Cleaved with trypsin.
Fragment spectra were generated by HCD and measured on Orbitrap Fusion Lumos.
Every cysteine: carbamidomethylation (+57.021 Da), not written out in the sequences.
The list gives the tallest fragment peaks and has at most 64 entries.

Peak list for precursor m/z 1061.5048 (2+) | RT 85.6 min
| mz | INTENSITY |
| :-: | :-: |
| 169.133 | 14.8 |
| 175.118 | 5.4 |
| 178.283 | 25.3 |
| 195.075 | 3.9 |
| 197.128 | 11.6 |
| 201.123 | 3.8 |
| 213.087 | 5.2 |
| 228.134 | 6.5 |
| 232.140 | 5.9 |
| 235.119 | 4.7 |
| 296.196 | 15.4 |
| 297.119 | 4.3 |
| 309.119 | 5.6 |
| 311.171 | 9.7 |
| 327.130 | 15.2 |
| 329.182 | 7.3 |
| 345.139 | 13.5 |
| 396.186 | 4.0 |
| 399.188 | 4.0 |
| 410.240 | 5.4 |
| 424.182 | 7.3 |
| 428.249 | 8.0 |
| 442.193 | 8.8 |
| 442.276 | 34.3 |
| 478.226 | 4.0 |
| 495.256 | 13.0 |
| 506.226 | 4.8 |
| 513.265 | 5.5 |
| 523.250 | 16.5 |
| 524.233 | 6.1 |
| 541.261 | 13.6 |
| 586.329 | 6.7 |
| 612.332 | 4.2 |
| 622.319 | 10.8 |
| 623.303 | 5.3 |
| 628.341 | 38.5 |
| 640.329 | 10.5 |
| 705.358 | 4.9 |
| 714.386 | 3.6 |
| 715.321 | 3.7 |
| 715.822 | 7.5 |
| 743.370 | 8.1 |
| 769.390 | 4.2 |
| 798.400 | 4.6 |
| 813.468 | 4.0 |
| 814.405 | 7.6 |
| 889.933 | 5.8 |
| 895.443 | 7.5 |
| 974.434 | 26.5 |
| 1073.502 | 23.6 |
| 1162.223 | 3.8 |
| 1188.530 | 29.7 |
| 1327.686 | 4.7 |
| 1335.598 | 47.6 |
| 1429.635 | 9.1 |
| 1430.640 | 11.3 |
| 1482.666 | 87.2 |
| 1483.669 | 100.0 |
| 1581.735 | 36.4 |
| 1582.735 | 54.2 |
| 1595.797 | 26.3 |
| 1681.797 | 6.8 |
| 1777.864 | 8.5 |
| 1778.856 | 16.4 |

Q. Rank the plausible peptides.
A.
  ETNPVVFFDVCADGEPLGR | very likely, 90%

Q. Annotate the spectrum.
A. y1+ = 175.118 | y2+ = 232.140 | y4+ = 442.276 | y6+ = 628.341 | y7+ = 743.370 | y8+ = 814.405 | y9+ = 974.434 | y10+ = 1073.502 | y11+ = 1188.530 | y12+ = 1335.598 | y13+ = 1482.666 | y14+ = 1581.735 | y16+ = 1777.864 | b3+ = 345.139 | b4+ = 442.193 | b5+ = 541.261 | b6+ = 640.329 | b2-H2O+ = 213.087 | b3-H2O+ = 327.130 | b4-H2O+ = 424.182 | b5-H2O+ = 523.250 | b5-NH3+ = 524.233 | b6-H2O+ = 622.319 | b6-NH3+ = 623.303 | b7-H2O+ = 769.390 | a5+ = 513.265 | a6+ = 612.332 | int PV-CO = 169.133 | int PV = 197.128 | int PVV = 296.196 | int NPV = 311.171 | int NPVV = 410.240 | int PVVFFD = 705.358 | y13+ iso1 = 1483.669 | y14+ iso1 = 1582.735 | y16+ iso1 = 1778.856

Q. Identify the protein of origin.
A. E3 SUMO-protein ligase RanBP2 (RANBP2, P49792), residues 3061 to 3079.

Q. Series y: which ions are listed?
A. y1, y2, y4, y6, y7, y8, y9, y10, y11, y12, y13, y14 and y16.

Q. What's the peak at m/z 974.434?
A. The ion y9+ gives the peak at m/z 974.434; it corresponds to the last 9 residues (CADGEPLGR), charge 1+.

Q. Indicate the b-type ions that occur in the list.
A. b3, b4, b5 and b6.